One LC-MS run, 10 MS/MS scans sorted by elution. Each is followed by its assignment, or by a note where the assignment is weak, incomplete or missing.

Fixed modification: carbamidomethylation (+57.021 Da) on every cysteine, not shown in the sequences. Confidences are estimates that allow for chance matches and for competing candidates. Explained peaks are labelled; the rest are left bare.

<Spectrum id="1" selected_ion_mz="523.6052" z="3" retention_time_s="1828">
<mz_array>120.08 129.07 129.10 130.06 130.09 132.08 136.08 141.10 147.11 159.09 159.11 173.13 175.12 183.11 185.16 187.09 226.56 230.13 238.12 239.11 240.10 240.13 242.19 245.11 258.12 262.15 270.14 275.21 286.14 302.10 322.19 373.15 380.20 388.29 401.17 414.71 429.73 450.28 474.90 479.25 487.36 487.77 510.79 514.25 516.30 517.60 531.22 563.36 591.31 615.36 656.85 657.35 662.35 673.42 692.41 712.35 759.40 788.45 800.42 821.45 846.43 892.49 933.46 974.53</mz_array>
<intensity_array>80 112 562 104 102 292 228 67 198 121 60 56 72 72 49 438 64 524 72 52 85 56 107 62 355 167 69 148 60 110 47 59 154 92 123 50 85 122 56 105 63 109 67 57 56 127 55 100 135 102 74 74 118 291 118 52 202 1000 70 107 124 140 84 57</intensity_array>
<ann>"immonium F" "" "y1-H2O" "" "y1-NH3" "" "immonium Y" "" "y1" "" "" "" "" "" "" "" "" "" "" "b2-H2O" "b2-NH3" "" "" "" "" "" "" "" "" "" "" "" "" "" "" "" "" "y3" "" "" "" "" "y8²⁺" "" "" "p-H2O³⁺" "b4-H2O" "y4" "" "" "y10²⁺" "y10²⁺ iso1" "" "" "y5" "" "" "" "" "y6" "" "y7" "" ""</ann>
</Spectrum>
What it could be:
- QQYEKAEEIFRK	very high
Monoisotopic mass: 1567.7995 Da

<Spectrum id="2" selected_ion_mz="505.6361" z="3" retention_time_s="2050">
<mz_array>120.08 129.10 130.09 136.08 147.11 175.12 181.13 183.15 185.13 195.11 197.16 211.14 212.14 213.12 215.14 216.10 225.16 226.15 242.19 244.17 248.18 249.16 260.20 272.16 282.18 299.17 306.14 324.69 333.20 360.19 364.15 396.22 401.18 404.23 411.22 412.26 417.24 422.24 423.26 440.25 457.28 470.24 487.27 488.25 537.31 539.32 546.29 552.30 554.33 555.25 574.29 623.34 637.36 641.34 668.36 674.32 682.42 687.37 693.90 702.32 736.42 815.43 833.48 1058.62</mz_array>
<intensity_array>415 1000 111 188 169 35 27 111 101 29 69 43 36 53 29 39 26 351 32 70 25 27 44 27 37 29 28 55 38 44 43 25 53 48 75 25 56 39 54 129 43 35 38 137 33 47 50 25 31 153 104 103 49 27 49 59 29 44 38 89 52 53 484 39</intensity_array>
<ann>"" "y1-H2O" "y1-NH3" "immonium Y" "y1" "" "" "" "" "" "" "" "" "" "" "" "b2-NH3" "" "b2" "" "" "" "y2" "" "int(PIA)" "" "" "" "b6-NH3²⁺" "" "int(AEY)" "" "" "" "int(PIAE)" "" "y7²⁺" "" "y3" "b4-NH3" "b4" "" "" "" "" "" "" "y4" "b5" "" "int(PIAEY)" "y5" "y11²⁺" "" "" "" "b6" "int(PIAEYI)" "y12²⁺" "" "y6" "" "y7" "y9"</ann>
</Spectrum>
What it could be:
- KITNPKPIAEYIK	very high
Monoisotopic mass: 1513.8868 Da
Looks chimeric with: RDEPGFFETYKK (3+), giving b3 401.18, y4 539.32, b5 555.25, y5 668.36, b6 702.32, y6 815.43

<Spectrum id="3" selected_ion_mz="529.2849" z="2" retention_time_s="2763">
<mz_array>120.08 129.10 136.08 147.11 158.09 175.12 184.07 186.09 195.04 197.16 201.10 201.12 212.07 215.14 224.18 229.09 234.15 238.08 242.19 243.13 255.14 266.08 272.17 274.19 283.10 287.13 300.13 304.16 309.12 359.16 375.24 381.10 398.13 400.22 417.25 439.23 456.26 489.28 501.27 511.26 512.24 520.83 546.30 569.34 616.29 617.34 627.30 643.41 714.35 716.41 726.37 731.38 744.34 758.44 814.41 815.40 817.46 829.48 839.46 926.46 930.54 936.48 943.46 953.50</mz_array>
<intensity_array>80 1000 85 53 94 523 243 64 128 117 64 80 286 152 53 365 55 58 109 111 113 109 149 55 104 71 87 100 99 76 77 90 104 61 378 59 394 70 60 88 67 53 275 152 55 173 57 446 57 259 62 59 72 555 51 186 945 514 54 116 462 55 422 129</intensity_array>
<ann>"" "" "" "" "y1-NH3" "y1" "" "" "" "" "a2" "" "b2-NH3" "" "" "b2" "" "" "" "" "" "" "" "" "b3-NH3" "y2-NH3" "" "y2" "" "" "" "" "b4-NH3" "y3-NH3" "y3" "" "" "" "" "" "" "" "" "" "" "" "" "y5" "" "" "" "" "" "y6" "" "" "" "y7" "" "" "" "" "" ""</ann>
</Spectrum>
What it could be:
- NNADLILER	very high
Monoisotopic mass: 1056.5564 Da
Looks chimeric with: KLTFLPSPR (2+), giving b2 242.19, y2 272.17, y4 456.26, y5 569.34, y6 716.41, y7 817.46, y8 930.54

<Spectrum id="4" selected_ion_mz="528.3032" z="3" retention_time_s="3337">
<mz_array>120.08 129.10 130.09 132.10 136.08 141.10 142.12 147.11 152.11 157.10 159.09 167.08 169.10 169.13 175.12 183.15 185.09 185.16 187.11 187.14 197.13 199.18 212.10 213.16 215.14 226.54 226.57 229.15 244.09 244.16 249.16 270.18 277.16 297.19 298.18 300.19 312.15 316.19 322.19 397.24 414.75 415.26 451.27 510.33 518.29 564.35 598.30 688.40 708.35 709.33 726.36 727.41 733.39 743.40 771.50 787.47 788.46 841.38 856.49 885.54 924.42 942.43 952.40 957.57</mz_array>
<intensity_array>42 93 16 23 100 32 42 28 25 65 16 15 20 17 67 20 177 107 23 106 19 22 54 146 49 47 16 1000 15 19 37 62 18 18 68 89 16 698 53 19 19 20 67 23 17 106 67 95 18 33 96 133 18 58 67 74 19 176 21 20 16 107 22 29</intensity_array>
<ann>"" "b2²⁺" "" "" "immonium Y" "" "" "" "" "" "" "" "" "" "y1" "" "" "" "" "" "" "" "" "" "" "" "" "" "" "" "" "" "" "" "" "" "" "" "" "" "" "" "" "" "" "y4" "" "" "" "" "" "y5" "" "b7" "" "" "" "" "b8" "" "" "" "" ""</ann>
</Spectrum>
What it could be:
- KKDSLGNIYIYIR	high
Monoisotopic mass: 1581.8879 Da
Looks chimeric with: VGIVGLSQVGK (2+), giving y1 147.11, b2 157.10, b3 270.18, y5 518.29, y7 688.40, y8 787.47, y10 957.57

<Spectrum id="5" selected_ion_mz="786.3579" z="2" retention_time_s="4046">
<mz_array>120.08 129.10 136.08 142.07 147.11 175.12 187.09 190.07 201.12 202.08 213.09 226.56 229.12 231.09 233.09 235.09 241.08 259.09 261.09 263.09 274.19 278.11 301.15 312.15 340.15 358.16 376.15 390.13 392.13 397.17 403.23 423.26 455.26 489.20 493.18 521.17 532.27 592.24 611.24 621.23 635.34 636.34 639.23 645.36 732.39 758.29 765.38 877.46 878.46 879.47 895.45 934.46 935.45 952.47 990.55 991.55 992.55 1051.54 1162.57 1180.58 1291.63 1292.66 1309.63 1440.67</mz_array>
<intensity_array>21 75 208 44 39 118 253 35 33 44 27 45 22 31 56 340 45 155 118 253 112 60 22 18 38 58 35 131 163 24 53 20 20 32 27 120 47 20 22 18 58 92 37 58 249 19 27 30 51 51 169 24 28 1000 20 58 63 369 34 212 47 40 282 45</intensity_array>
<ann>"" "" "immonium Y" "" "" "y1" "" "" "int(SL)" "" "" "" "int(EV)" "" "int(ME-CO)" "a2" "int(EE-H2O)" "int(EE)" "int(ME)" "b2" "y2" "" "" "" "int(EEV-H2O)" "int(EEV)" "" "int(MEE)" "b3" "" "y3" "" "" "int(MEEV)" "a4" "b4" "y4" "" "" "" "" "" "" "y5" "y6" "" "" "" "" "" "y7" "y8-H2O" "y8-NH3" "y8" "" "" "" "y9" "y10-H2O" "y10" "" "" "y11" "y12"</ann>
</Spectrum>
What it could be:
- MMEEVGYSLEEVR	low
- MMEEVGYSIEEVR	low

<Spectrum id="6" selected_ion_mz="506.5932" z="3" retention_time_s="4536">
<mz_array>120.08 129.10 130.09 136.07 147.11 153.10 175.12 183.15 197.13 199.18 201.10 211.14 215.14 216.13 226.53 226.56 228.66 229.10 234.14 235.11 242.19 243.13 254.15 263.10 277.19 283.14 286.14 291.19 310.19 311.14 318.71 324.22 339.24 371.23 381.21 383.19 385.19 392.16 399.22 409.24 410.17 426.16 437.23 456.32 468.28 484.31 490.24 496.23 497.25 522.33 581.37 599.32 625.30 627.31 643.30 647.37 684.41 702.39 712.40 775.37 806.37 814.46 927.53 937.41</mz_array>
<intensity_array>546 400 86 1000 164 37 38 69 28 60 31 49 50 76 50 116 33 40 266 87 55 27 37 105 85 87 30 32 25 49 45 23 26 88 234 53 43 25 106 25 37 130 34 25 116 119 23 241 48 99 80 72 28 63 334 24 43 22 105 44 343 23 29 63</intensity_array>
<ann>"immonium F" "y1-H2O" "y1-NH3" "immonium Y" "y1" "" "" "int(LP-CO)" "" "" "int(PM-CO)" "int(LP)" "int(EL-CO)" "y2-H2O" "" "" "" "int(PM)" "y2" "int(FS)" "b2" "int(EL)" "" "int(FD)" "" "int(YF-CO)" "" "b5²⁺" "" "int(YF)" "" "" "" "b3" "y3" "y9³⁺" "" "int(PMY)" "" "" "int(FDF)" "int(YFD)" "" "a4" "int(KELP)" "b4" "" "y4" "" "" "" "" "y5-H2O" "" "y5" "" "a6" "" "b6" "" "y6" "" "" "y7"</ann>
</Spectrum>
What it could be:
- LKELPMYFDFSK	very high
Monoisotopic mass: 1516.7636 Da

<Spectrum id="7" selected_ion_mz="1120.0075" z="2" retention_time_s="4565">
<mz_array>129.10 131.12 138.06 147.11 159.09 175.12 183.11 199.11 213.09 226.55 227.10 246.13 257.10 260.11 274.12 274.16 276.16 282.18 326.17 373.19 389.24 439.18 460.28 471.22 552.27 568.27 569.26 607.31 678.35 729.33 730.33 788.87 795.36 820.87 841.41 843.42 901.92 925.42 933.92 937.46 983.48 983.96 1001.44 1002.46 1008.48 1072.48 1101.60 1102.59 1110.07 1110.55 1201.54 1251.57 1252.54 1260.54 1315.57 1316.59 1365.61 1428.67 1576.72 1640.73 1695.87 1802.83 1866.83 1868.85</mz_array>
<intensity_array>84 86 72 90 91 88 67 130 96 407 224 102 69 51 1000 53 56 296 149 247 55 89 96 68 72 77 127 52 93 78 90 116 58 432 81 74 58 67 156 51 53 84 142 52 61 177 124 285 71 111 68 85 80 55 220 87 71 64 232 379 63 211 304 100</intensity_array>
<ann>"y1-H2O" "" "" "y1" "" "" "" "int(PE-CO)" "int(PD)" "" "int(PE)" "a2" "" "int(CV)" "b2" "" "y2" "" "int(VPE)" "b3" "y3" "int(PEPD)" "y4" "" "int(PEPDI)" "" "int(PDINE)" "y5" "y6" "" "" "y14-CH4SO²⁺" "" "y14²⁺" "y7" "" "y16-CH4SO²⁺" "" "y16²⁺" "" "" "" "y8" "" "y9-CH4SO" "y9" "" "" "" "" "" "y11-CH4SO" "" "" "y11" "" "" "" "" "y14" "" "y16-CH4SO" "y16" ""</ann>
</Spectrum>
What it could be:
- ICVPEPDINEACYAM[Oxidation]AIEK	very high
Monoisotopic mass: 2238.0007 Da

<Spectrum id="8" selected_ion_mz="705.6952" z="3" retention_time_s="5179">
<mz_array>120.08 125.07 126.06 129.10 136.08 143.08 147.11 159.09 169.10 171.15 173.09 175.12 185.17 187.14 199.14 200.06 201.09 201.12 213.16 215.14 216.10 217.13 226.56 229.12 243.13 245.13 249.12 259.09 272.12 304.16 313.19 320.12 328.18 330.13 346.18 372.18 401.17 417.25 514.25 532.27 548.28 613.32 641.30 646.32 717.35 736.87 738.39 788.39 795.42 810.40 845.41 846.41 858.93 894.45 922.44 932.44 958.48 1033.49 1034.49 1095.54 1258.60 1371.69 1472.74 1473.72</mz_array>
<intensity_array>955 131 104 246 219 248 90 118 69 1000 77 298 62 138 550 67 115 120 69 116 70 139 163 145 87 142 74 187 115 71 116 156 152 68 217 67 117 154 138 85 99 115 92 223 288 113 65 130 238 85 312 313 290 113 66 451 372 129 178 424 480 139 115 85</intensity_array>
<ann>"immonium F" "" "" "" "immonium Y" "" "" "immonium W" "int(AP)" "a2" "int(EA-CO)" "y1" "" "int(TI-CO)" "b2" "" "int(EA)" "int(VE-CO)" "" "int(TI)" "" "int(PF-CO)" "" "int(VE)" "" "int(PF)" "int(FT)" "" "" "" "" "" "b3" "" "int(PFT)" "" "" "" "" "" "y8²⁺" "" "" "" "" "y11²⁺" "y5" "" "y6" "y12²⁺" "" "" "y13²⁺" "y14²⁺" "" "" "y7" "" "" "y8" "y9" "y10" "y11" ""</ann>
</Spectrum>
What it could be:
- VVEAPFTIYHYGYIWTR	very high
Monoisotopic mass: 2114.0625 Da

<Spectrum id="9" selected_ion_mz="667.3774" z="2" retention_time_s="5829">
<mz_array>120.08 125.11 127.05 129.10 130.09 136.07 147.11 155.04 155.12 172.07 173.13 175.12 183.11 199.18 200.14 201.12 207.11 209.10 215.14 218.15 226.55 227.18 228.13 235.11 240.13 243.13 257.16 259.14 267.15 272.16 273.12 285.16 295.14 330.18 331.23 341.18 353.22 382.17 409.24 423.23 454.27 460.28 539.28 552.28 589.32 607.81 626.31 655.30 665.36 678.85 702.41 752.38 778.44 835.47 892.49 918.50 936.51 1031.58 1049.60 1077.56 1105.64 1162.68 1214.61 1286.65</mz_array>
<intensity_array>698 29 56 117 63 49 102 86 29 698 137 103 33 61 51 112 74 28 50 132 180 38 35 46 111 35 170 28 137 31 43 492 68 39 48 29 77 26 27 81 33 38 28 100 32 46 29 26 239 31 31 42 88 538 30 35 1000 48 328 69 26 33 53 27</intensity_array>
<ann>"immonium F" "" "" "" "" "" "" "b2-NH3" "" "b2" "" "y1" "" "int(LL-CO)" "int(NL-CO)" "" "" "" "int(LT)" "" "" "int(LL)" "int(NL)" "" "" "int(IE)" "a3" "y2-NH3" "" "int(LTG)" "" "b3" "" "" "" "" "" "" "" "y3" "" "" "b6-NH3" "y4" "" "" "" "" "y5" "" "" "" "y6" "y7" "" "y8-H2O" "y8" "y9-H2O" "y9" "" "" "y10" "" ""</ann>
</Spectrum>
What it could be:
- GNLLTGIIEFTR	very high
Monoisotopic mass: 1332.7402 Da
Looks chimeric with: LSFFFAAHNNFLEEIAK (3+), giving y1 147.11, b2 201.12, y2 218.15, y3 331.23, y4 460.28, y5 589.32, y6 702.41, y9 1077.56, y10 1214.61

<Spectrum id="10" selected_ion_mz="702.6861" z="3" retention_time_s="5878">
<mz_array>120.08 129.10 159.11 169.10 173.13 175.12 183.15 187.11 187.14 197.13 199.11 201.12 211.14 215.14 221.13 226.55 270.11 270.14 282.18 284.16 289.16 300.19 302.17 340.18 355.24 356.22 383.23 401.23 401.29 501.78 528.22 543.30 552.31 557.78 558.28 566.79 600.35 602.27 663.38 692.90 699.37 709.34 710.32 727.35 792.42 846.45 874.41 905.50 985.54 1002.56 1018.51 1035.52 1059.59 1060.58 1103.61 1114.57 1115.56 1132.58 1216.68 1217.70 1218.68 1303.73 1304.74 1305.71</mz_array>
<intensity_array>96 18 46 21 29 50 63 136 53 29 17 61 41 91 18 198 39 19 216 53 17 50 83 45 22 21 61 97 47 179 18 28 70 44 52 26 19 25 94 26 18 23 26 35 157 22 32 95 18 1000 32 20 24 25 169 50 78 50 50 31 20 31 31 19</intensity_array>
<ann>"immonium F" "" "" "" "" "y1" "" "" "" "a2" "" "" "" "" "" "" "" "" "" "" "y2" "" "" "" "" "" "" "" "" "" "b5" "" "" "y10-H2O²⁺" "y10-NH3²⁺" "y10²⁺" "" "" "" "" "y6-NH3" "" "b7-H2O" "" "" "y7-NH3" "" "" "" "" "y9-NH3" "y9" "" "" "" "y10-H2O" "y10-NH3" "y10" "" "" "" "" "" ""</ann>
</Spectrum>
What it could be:
- [Gln->pyro-Glu]-QLGMDVTFVPGDFNTLVNR	high
Monoisotopic mass: 2105.0252 Da
Looks chimeric with: VSLTPLEFDLLR (2+), giving b2 187.11, b3 300.19, y3 401.29, y5 663.38, y6 792.42, y7 905.50, y8 1002.56, y9 1103.61, y10 1216.68, y11 1303.73

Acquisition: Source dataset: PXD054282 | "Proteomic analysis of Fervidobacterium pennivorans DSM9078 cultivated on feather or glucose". Origin (species): Fervidobacterium pennivorans DSM 9078. Sample details: strain: DSM 9078; genome: CP003260. Digestion: trypsin. Acquisition instrument: Orbitrap Exploris 480.